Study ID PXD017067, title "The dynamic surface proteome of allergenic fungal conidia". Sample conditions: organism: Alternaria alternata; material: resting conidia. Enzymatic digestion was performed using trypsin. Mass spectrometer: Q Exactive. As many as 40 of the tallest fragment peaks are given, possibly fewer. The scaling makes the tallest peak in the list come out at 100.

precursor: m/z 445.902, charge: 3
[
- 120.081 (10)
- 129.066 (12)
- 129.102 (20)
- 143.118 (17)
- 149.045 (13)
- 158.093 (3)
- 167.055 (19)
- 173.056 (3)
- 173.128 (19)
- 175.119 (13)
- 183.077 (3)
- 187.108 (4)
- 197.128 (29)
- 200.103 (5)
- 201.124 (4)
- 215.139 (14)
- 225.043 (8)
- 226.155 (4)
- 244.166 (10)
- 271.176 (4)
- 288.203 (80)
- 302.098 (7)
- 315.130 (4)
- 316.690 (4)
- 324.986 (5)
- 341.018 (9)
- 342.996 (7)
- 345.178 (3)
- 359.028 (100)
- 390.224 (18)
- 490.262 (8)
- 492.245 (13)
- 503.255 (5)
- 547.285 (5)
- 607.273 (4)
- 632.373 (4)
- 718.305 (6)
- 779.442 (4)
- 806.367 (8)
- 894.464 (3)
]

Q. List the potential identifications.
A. EIAQDFKSELR
Confidence: almost certain

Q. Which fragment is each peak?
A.
* 120.08 = Imm-F
* 158.09 = y1-NH3
* 175.12 = y1
* 215.14 = a2
* 271.18 = y2-NH3
* 288.20 = y2
* 315.13 = internal-AQD
* 316.69 = y5(2+)
* 345.18 = internal-KSE
* 390.22 = y6(2+)
* 492.25 = internal-FKSE
* 503.26 = y8-NH3(2+)
* 547.29 = y9(2+)
* 632.37 = y5
* 779.44 = y6
* 894.46 = y7

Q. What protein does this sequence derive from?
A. Histone H3 (A0A126EDS6, Alternaria alternata), residues 64 to 74.

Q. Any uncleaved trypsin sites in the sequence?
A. Missed cleavages: 1; C-terminal to K7.